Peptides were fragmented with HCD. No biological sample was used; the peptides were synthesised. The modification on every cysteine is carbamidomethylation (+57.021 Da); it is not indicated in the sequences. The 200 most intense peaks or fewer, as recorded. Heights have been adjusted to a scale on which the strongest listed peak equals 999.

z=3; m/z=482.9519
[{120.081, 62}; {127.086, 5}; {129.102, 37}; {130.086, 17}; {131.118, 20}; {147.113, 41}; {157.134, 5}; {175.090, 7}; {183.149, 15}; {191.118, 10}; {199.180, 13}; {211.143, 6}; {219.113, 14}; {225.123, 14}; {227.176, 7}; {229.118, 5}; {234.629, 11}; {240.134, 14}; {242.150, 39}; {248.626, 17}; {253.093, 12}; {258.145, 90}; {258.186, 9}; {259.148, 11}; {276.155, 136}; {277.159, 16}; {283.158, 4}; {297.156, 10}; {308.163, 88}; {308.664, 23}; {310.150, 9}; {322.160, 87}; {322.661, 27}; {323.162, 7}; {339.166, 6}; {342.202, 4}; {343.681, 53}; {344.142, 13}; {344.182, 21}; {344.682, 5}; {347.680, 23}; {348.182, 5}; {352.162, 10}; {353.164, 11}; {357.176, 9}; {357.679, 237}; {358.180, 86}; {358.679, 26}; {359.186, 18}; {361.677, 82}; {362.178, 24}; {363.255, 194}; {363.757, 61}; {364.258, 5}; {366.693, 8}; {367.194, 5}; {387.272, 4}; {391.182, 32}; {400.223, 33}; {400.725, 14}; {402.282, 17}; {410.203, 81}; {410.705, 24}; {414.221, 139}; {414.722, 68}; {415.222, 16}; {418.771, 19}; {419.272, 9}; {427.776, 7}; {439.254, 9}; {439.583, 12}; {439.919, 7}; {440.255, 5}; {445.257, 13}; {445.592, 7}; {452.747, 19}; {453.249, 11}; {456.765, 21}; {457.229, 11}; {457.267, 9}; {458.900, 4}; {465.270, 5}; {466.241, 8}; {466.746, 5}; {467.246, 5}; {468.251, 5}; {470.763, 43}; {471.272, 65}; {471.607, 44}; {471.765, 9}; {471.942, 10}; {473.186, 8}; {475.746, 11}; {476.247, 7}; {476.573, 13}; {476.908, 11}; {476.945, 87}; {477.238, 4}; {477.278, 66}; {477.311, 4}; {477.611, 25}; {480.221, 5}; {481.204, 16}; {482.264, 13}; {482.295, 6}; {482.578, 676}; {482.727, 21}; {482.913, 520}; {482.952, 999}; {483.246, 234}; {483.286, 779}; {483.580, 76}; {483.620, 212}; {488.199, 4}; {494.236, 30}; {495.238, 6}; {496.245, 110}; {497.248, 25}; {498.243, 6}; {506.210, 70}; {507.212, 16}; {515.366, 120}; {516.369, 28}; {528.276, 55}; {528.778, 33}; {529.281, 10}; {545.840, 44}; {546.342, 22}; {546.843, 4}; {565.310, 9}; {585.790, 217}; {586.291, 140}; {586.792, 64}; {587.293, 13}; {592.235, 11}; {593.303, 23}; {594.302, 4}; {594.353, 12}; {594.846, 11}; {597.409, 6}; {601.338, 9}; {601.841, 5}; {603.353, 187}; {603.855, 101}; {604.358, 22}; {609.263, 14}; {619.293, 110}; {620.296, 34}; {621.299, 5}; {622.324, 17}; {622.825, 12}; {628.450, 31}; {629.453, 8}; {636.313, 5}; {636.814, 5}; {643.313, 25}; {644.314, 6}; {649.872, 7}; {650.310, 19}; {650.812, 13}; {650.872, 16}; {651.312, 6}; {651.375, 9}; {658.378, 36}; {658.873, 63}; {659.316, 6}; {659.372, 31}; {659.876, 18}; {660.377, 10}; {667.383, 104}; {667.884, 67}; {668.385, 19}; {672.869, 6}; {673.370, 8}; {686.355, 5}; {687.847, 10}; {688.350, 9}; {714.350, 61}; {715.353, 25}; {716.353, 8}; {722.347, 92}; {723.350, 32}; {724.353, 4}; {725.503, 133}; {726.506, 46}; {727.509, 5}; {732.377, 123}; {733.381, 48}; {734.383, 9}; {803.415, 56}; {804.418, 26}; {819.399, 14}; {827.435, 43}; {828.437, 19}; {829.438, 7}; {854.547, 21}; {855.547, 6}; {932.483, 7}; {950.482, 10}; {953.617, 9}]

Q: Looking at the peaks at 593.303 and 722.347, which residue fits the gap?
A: The match is glutamate (E): gap 129.044, residue mass 129.043.

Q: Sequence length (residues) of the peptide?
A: 12 amino acid residues.

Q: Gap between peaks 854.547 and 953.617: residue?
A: A gap of 99.070 fits valine (V), residue mass 99.068.

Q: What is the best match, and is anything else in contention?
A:
1) LQDHVEPIIRVK (confidence 99%)

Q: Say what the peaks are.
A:
mz,ion
129.102,y1-H2O
130.086,y1-NH3
147.113,y1
225.123,b2-NH3
242.150,b2
258.186,y4^2
297.156,b5^2
339.166,b3-H2O
352.162,int DHV
353.164,b6-NH3^2
357.176,b3
361.677,b6^2
362.178,b6^2+i
363.255,y6^2
363.757,y6^2+i
364.258,y6^2+2i
402.282,y3
410.203,b7^2
410.705,b7^2+i
418.771,y7-H2O^2
419.272,y7-H2O^2+i
427.776,y7^2
439.254,int VEPI
440.255,int VEPI+i
445.257,y11^3
445.592,y11^3+i
466.241,a4
476.945,precursor-H2O^3
477.278,precursor-H2O^3+i
477.311,y8^2
477.611,precursor-H2O^3+2i
480.221,int QDHV
481.204,int DHVE
482.952,precursor^3
483.286,precursor^3+i
483.620,precursor^3+2i
494.236,b4
495.238,b4+i
515.366,y4
516.369,y4+i
545.840,y9^2
546.342,y9^2+i
546.843,y9^2+2i
565.310,a5
593.303,b5
594.302,b5+i
594.353,y10-H2O^2
594.846,y10-NH3^2
601.338,b10^2
601.841,b10^2+i
603.353,y10^2
603.855,y10^2+i
604.358,y10^2+2i
628.450,y5
629.453,y5+i
650.872,b11^2
651.375,b11^2+i
658.378,y11-H2O^2
658.873,y11-NH3^2
659.372,y11-NH3^2+i
659.876,y11-NH3^2+2i
660.377,y11-NH3^2+3i
667.383,y11^2
667.884,y11^2+i
668.385,y11^2+2i
722.347,b6
723.350,b6+i
724.353,b6+2i
725.503,y6
726.506,y6+i
727.509,y6+2i
819.399,b7
854.547,y7
855.547,y7+i
932.483,b8
953.617,y8
Likely also present: AMRHFALIDDEK, 3+, precursor 482.58. Ions: y2 276.155, b3 359.186, y3 391.182, b4 496.245, y4 506.210, y5 619.293, b5 643.313, b6 714.350, y6 732.377, y7 803.415, b7 827.435, y8 950.482